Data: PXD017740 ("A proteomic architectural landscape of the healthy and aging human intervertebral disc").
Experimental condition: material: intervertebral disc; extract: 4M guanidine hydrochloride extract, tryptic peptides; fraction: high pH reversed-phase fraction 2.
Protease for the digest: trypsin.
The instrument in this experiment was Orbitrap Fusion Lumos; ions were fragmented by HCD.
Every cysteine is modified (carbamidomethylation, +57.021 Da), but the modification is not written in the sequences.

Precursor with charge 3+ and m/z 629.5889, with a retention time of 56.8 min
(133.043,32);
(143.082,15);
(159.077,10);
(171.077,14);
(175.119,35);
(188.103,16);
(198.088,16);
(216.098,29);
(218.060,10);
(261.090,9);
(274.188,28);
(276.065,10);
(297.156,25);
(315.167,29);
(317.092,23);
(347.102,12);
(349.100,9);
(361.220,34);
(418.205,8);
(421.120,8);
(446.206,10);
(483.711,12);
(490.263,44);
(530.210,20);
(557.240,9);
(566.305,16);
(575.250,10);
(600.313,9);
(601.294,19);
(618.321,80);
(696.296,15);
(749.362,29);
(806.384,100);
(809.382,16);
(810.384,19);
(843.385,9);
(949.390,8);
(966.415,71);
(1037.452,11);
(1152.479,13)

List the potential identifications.
#1 NTVMECDACGMQQ(deam)SVR | 98%

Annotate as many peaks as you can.
  806.384 y7
  618.321 y5
  966.415 y8
  490.263 y4
  175.119 y1
  361.220 y3
  133.043 imm C(cam)
  315.167 b3
  216.098 b2
  749.362 y6
  274.188 y2
  297.156 b3-H2O
  601.294 y5-NH3
  188.103 a2
  198.088 b2-H2O
  1152.479 y10
  483.711 y8++
  347.102 internal CDA
  1037.452 y9
  218.060 internal CG
  575.250 b5
  446.206 b4
  276.065 internal CD
  261.090 internal ME
  557.240 b5-H2O
  600.313 y5-H2O
  349.100 internal CGM
  949.390 y8-NH3
  421.120 internal MEC

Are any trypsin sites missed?
None were missed.